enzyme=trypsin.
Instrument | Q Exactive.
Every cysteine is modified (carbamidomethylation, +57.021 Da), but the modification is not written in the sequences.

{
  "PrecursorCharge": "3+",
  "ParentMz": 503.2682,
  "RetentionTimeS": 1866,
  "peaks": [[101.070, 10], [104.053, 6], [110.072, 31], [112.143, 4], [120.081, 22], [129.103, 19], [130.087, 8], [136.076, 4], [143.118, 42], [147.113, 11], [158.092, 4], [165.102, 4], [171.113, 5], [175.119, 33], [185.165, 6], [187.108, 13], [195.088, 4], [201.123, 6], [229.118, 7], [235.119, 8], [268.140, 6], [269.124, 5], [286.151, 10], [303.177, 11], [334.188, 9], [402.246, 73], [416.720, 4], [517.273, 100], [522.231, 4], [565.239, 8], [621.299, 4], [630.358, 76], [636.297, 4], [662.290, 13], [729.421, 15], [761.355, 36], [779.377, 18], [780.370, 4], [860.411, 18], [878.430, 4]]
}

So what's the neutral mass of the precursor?
The expression (m/z − 1.00728) × 3 evaluates to 1506.783 Da.

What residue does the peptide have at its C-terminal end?
The residue is arginine (R).

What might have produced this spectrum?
{"VPHGTEGTVIDVQR": "near certain, 99%"}

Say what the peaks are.
  101.070 immonium Q
  110.072 immonium H
  158.092 y(1)-NH3
  175.119 y(1)
  195.088 internal HG
  201.123 internal TV
  229.118 internal ID
  235.119 internal PH
  286.151 y(2)-NH3
  303.177 y(2)
  334.188 b(3)
  402.246 y(3)
  517.273 y(4)
  522.231 internal PHGTE
  621.299 b(6)
  630.358 y(5)
  729.421 y(6)
  761.355 b(8)-H2O
  878.430 b(9)

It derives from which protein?
DNA-directed RNA polymerase subunit beta (rpoB, S6A7Z5, Treponema pedis), residues 895 to 908.

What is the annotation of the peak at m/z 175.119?
m/z 175.119 is due to y(1), that is, the last residue (R), charge 1+.

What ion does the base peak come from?
m/z 517.273, ion y(4), the last 4 residues (DVQR), charge 1+.